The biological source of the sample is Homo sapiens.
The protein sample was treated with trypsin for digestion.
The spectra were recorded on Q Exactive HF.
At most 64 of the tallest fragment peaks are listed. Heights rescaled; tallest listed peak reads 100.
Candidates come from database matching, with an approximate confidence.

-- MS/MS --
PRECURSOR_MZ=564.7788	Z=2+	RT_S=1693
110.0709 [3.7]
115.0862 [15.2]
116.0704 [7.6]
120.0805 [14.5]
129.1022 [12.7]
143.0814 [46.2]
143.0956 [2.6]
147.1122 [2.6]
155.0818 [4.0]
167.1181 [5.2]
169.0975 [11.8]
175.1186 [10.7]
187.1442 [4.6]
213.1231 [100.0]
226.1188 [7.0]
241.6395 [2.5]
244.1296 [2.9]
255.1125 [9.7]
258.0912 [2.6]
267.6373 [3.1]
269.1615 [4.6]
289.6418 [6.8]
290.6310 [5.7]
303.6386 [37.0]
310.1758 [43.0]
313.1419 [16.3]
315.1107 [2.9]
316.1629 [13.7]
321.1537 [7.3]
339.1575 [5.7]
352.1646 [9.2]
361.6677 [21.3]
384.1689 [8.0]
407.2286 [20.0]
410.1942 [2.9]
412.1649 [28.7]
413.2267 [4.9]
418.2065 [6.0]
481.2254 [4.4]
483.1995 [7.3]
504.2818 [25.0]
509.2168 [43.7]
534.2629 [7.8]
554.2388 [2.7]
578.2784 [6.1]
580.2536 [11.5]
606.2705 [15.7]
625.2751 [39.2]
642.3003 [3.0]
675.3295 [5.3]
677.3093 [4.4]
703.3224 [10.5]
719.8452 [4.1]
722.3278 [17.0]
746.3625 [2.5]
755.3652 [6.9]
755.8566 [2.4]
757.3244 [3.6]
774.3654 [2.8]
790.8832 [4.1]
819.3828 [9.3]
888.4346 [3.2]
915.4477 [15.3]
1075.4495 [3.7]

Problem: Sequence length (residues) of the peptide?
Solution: 12 residues.

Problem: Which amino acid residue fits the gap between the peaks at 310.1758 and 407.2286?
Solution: The gap comes to 97.0528. The residue that fits is proline (P), residue mass 97.0528.

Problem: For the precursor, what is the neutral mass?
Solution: Take the m/z, subtract 1.00728, multiply what remains by 2, and you get 1127.543 Da.

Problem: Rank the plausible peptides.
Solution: AAAPGPC(+57.02)PPPPP, 99%

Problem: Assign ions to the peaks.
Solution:
115.0862 a2
116.0704 y1
143.0814 b2
155.0818 int(PG)
169.0975 int(AP)
213.1231 y2
226.1188 int(APG)
258.0912 int(PC(+57.02))
310.1758 y3
315.1107 int(GPC(+57.02))
407.2286 y4
412.1649 int(PGPC(+57.02))
504.2818 y5
509.2168 int(PGPC(+57.02)P)
606.2705 int(PGPC(+57.02)PP)
625.2751 b7
722.3278 b8
819.3828 b9

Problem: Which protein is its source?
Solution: Transmembrane glycoprotein NMB (GPNMB, Q14956), residues 317 to 328.

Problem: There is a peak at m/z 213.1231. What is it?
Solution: You are looking at y2 at m/z 213.1231, which corresponds to the last 2 residues (PP), charge 1+.